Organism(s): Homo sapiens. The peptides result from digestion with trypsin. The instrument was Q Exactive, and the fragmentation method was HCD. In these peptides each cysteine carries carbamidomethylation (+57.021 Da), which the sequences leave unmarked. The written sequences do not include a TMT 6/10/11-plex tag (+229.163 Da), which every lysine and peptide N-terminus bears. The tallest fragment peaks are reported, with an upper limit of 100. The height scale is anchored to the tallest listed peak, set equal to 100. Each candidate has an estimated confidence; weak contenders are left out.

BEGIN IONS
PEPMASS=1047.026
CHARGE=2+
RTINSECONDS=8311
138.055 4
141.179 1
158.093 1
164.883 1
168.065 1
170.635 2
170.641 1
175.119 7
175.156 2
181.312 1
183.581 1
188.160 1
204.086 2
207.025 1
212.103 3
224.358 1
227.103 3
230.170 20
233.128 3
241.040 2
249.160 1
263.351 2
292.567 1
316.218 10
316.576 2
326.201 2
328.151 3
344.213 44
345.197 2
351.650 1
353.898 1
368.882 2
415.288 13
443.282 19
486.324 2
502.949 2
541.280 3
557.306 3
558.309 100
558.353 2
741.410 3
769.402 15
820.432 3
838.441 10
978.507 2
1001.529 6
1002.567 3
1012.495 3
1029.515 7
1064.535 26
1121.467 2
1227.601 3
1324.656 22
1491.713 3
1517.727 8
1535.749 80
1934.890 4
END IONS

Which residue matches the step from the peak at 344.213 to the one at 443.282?
The step is 99.069; valine (V) has residue mass 99.068 and matches it.

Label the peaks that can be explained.
y1-17 (158.093); y1 (175.119); internal PN (212.103); internal PE (227.103); tag ion (230.170); a1 (316.218); internal PET (328.151); b1 (344.213); a2 (415.288); b2 (443.282); b3-17 (541.280); b3 (558.309); a5 (741.410); b5 (769.402); y8-18 (820.432); y8 (838.441); a7 (1001.529); b7-17 (1012.495); b7 (1029.515); y10 (1064.535); y11 (1227.601); y12 (1324.656); y14-18 (1517.727); y14 (1535.749)

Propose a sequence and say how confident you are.
NVDPNPYPETSAGFLSR, probability 99%

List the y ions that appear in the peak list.
y1, y8, y10, y11, y12 and y14.

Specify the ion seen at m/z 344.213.
m/z 344.213 corresponds to b1, i.e. the first residue (N), charge 1+.

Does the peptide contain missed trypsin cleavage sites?
Count: 0.